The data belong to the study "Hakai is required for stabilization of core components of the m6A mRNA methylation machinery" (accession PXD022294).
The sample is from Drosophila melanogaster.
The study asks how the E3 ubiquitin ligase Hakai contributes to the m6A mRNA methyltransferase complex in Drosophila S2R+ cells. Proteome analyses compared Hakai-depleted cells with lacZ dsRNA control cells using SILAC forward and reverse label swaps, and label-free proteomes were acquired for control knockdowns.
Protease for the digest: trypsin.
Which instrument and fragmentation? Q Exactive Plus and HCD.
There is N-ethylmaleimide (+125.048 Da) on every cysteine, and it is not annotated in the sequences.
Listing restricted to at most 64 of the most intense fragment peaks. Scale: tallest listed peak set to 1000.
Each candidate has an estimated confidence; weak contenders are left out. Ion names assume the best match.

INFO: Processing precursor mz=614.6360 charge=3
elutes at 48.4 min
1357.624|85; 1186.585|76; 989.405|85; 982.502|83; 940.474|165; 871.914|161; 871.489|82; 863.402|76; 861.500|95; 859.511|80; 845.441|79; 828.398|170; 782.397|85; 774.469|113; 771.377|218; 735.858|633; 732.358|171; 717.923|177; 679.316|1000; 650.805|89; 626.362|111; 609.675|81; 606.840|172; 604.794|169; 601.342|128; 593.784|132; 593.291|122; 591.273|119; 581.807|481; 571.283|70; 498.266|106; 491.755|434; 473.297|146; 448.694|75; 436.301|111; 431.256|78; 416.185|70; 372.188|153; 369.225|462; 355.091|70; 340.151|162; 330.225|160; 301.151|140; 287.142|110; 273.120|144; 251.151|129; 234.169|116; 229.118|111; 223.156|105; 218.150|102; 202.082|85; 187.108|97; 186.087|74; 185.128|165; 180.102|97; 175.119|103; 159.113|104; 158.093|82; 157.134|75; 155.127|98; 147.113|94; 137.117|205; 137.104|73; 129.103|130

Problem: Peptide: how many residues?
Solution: Number of residues: 17.

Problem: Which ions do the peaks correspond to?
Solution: 679.316 is y12(2+), 735.858 is y13(2+), 369.225 is y3, 771.377 is y14(2+), 828.398 is y15(2+), 185.128 is int. AL, 871.914 is y16(2+), 372.188 is b4, 273.120 is int. SNA, 301.151 is b3, 593.291 is y10(2+), 626.362 is y5, 498.266 is y4, 159.113 is a2, 175.119 is y1, 187.108 is b2, 650.805 is y11(2+), 1357.624 is y12, 202.082 is int. SN, 158.093 is y1-NH3, 863.402 is y16-NH3(2+), 157.134 is int. AL-CO, 186.087 is int. NA

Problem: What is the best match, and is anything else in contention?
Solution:
  VSNALGDDEDTVKEPPR | 0.99

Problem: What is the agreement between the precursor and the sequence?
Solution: Compared with the calculated m/z (614.6340), the error amounts to +3.2 ppm.

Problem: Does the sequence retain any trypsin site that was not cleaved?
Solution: 1 missed, following K13.

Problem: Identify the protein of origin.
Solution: SD01637p (Paip1, Q7K581), residues 477 to 493.

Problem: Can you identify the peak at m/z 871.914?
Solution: At m/z 871.914: y16(2+), corresponding to the last 16 residues (SNALGDDEDTVKEPPR), charge 2+.